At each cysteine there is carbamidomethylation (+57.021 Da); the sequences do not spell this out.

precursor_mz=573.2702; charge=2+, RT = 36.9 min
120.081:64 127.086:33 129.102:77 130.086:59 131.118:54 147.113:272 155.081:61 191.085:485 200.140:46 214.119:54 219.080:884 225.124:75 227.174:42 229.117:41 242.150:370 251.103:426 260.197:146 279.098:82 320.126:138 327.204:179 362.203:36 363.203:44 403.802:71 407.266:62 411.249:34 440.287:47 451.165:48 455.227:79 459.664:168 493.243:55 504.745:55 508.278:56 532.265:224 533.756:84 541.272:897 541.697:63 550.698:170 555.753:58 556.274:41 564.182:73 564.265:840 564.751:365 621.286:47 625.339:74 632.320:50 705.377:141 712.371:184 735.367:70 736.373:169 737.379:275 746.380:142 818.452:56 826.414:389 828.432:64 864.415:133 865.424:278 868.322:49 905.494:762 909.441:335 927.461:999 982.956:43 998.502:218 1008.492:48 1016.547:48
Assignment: M(+15.99)ATNSSMFLK (0.99)
Precursor mass error: +0.2 ppm
Matched intensity: 51%
Bonds covered: 8 of 9
Protein: Conserved oligomeric Golgi complex subunit 5 (COG5, Q9UP83)
Protein positions: 397-406
Precursor neutral mass: 1144.526 Da
Residues whose order the peaks leave open: S6-M7
Peak annotations: y8 (927.461), precursor-CH4SO^2+ (541.272), b2 (219.080), precursor-H2O^2+ (564.265), a2 (191.085), y7 (826.414), y1 (147.113), y9 (998.502), y6 (712.371), y2 (260.197), b3 (320.126), y8-H2O^2+ (455.227), y1-H2O (129.102), y5 (625.339), immonium F (120.081), y3 (407.266), b2-CH4SO (155.081), y1-NH3 (130.086)

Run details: This sample is of Homo sapiens origin. Tandem mass spectra were obtained by HCD.